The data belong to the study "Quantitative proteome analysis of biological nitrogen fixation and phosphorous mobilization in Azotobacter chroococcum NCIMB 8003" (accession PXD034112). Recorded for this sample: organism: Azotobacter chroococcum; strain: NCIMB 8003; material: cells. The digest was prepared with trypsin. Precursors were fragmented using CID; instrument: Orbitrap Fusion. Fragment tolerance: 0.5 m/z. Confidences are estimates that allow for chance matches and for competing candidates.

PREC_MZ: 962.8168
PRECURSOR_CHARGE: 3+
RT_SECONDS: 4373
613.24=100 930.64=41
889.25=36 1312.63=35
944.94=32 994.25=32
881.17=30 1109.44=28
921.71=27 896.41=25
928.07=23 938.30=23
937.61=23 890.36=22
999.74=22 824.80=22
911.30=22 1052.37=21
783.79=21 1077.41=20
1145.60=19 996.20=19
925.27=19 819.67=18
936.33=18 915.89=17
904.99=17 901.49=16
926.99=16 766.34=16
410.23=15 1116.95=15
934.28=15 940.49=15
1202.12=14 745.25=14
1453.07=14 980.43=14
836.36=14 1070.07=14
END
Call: GNPTVEADVILDNGIIGSAC(cam)APSGASTGSR (outside chance, 30%) / GNPTVEADVLLDNGIIGSAC(cam)APSGASTGSR (outside chance, 30%)
These differ only by I and L, which have the same mass.
Measured neutral mass: 2885.429 Da
Ions assigned (best match): 889.25 -> y19 2+, 1312.63 -> b28 2+, 1109.44 -> b11 or y23 2+, 1052.37 -> y22 2+, 410.23 -> y9 2+